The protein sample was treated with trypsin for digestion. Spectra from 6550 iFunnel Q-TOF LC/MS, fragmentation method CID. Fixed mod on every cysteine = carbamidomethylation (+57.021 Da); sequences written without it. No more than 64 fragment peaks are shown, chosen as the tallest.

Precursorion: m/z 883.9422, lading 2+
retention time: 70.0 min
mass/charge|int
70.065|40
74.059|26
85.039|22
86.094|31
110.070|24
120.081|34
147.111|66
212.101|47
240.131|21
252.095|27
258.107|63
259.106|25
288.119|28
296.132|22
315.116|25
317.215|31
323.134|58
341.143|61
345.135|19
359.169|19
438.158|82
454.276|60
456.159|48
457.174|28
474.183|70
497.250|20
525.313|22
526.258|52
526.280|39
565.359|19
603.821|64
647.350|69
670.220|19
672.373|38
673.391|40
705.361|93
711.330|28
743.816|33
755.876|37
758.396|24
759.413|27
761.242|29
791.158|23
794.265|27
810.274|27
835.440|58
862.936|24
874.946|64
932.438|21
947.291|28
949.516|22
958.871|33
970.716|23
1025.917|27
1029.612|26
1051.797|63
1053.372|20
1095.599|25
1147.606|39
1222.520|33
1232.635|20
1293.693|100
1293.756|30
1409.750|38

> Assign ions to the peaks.
147.111 y1 +K; 317.215 y3 +GL; 454.276 y4 +H; 525.313 y5 +A; 672.373 y6 +F; 835.440 y7 +Y; 1095.599 y9 +FI; 1293.693 y11 +PT; 647.350 y11(2+); 258.107 b3 +EGA; 474.183 b5 +TD; 932.438 b9; 341.143 b4-18; 874.946 parent-18(2+); 288.119 ATD internal; 70.065 imm P; 74.059 imm T; 86.094 imm L/I; 110.070 imm H; 120.081 imm F

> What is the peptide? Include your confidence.
EGATDPTFIYFAHGLK, 0.99